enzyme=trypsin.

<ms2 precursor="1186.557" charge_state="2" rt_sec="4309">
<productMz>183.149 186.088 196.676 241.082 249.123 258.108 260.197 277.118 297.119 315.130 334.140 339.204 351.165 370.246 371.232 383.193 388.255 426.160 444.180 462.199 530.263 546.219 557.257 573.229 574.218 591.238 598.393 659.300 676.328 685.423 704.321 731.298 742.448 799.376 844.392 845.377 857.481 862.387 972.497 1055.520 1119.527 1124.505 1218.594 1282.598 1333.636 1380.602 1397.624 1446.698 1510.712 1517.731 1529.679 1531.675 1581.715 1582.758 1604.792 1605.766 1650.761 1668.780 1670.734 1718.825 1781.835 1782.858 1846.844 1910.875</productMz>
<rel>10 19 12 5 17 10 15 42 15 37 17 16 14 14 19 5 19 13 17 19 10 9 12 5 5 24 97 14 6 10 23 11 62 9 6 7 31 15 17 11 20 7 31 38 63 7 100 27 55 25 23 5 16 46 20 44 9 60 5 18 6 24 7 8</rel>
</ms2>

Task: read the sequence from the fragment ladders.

In neutral form, the 2+ precursor at m/z 1186.557 has a mass of 2371.099 Da.

We read the y series from the C-terminus, starting from water plus a proton (19.018):
y2 260.197: +241.179 = a gap that may be K + L/I (this step gives no order)
y3 388.255: +128.058 = Q
y5 598.393: +210.138 = a gap that may be L/I + P (this step gives no order)
y6 685.423: +87.030 = S
y7 742.448: +57.025 = G
y8 857.481: +115.033 = D
y9 972.497: +115.016 = D
y10 1119.527: +147.030 = M(+15.99)
y11 1282.598: +163.071 = Y
y12 1397.624: +115.026 = D
y13 1510.712: +113.088 = L/I
y15 1668.780: +158.068 = a gap that may be A + S, or G + T (this step gives no order)
Whole peptide (MH+) minus the last y ion: 703.33 = residues left unassigned

Reading the b ions from the N-terminus, with a proton (1.007) as the start:
b2 277.118: +276.111 = a gap that may be E + F (this step gives no order)
b3 334.140: +57.022 = G
b4 462.199: +128.059 = Q
b5 591.238: +129.039 = E
b6 704.321: +113.083 = L/I
b8 862.387: +158.066 = a gap that may be A + S, or G + T (this step gives no order)

From these steps alone: <276.111>GQEL<158.066>LDYM(ox)DDGS<210.138>Q<241.179>. Each L may be isoleucine.

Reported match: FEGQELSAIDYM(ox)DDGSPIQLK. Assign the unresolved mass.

FE accounts for the 276.111 gap (calc. 276.111).
SA accounts for the 158.066 gap (calc. 158.069).
PI accounts for the 210.138 gap (calc. 210.137).
LK accounts for the 241.179 gap (calc. 241.179).
Peptide mass: 2371.089 Da (calculated).

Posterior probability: 99%
Peak identities:
186.088,GQ internal
249.123,a2
258.108,QE internal
260.197,y2
277.118,b2
297.119,EGQ-H2O internal
315.130,EGQ internal
334.140,b3
339.204,PIQ internal
370.246,y3-H2O
371.232,y3-NH3
388.255,y3
462.199,b4
573.229,b5-H2O
574.218,b5-NH3
591.238,b5
598.393,y5
676.328,a6
685.423,y6
704.321,b6
742.448,y7
844.392,b8-H2O
845.377,b8-NH3
857.481,y8
862.387,b8
972.497,y9
1119.527,y10
1218.594,y11-CH4SO
1282.598,y11
1380.602,y12-NH3
1397.624,y12
1510.712,y13
1650.761,y15-H2O
1668.780,y15